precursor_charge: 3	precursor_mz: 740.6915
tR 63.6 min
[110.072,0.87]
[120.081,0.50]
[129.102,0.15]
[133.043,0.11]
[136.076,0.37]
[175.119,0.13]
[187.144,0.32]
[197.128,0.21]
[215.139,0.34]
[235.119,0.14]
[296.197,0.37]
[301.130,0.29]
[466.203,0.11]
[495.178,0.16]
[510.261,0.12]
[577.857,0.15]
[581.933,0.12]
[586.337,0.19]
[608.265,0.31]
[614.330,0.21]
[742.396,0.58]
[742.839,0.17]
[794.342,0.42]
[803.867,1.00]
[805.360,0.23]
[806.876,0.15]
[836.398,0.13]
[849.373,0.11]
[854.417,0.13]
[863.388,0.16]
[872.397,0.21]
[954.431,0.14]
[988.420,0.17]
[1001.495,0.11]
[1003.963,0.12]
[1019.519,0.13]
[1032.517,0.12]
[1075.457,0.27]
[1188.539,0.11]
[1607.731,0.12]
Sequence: LTVYHPSAYLSGHWLC(cam)C(cam)R
Confidence: confident
Modifications: carbamidomethylation on C16 and carbamidomethylation on C17 | Chemical formula: C100H146N28O26S2 | Monoisotopic mass: 2219.0404 Da | Precursor error: +5.5 ppm | Matched intensity: 68% | From protein: Ras GTPase-activating protein 3 (RASA3, Q14644) | Observed mass: 2219.053 Da | Order not fixed by the main ion series: L1-T2, V3-Y4, P6-Y9
Fragment assignments:
110.072 → immonium H
133.043 → immonium C(cam)
136.076 → immonium Y
175.119 → y1
187.144 → a2
197.128 → b2-H2O
215.139 → b2
235.119 → internal HP
296.197 → b3-H2O
301.130 → internal YH
466.203 → y6^2
495.178 → y3
586.337 → a5
608.265 → y4
614.330 → b5
794.342 → y5
803.867 → y13^2
863.388 → y14-H2O^2
872.397 → y14^2
988.420 → y7
1032.517 → b9
1075.457 → y8
1188.539 → y9

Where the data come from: The sample was prepared from Homo sapiens. Sample details: extract: whole proteome; method: triplex SILAC (light/medium/heavy), basic reversed-phase fractionation, Q Exactive; silac mix: light DMSO, medium lenalidomide 1 uM, heavy lenalidomide 10 uM; fraction: 08. Enzymatic digestion was performed using trypsin. Fragment ions were generated by HCD.